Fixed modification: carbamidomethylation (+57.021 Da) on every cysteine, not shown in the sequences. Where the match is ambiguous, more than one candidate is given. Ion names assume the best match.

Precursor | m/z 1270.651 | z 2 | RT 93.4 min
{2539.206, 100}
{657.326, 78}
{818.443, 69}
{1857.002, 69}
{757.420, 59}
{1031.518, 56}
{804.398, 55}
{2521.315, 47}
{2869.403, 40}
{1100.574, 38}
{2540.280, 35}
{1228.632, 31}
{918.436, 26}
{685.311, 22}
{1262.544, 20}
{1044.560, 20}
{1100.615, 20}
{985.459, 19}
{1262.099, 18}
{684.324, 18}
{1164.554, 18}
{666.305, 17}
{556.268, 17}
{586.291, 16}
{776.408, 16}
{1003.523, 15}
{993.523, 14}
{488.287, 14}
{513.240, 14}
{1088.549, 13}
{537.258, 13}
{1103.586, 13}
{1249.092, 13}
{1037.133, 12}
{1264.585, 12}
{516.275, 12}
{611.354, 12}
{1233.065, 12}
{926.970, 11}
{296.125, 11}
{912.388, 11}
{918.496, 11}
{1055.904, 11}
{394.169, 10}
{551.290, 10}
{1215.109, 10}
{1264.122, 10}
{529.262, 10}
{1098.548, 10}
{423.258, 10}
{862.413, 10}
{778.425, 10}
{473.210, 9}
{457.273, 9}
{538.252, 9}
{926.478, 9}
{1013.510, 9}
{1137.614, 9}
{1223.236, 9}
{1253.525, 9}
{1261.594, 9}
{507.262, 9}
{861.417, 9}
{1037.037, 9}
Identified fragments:
394.169  y3 +SCK
507.262  y4 +L
818.443  y7 +PLT
1003.523  y9 +GQ
1100.574  y10 +P
1228.632  y11 +Q
778.425  y14++ +LTL
1857.002  y17 +PGF
556.268  b5
684.324  b6 +Q
985.459  b9 +PGF
1098.548  b10 +L
538.252  b5-H2O
666.305  b6-H2O
Ranked matches:
#1 [Gln->pyro-Glu]-QTELTQPGFLTLQPGQPLTLSCK, 0.90
Theoretical neutral mass: 2539.2992 Da
Matched intensity: 25%
Backbone bonds with an ion: 10 of 22
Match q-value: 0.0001
Source protein: Immunoglobulin heavy variable 5-4 (A0A8C7NHG0)

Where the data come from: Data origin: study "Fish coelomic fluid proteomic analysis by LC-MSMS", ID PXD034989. Cleavage enzyme: trypsin. Acquisition was done on timsTOF Pro.